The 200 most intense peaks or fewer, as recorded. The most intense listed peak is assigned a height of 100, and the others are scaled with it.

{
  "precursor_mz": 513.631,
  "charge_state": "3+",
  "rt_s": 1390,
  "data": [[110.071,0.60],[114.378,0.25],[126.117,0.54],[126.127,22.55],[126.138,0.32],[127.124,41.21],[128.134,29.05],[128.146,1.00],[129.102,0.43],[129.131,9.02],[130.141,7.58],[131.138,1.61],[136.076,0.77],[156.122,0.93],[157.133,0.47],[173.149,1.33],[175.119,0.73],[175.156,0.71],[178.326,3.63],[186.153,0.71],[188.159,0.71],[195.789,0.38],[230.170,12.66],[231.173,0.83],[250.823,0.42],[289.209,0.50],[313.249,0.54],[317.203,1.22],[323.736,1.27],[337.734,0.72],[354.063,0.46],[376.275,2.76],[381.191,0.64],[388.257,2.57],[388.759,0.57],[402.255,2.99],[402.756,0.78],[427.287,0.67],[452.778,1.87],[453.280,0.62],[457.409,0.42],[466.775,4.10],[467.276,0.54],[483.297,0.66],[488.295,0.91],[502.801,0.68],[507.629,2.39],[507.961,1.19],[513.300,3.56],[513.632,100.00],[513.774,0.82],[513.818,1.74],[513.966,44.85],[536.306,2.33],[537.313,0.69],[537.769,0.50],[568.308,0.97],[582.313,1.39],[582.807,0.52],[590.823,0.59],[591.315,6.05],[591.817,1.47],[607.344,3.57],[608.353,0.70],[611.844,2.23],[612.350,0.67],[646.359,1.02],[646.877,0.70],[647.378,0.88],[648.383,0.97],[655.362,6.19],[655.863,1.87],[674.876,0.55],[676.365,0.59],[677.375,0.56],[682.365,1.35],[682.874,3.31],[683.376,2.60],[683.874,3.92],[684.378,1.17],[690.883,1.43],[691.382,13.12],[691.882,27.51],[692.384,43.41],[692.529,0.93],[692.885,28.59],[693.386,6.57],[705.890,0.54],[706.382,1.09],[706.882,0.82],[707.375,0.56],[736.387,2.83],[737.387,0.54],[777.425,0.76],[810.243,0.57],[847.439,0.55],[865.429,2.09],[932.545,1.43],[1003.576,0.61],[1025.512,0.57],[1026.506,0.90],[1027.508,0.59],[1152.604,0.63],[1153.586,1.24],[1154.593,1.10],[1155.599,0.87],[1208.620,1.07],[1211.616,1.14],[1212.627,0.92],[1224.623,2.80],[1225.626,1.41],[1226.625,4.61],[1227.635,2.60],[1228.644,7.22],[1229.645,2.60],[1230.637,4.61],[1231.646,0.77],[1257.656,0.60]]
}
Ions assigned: 513.632 precursor^3, 513.966 precursor^3 M+1, 127.124 reporter ion, 128.134 reporter ion, 126.127 reporter ion, 230.170 cleaved tag, 129.131 reporter ion, 130.141 reporter ion, 466.775 b4^2, 607.344 y3, 402.255 b3^2, 736.387 y4, 376.275 y1, 507.629 precursor-18^3, 536.306 y2, 611.844 y6^2, 865.429 y5, 131.138 reporter ion, 932.545 b4, 582.313 b6^2, 317.203 b1, 507.961 precursor-18^3 M+1, 231.173 cleaved tag M+1, 402.756 b3^2 M+1, 337.734 b2^2, 537.313 y2 M+1, 612.350 y6^2 M+1, 1003.576 b5, 126.117 reporter ion, 467.276 b4^2 M+1, 737.387 y4 M+1, 289.209 a1
Peptide: [TMT6plex]-SK[TMT6plex]EEAC[Carbamidomethyl]K[TMT6plex]
Assignment confidence: 90%
Share of listed intensity explained: 57%
Backbone bonds with an ion: 6 of 6
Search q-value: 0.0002
Precursor neutral mass: 1537.871 Da
Order taken from the database: none

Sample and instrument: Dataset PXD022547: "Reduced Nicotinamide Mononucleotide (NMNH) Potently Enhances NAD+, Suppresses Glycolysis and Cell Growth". The sample comes from Homo sapiens. Protease used: trypsin. The peptide ions were fragmented by HCD; the mass spectrometer was Orbitrap Fusion Lumos.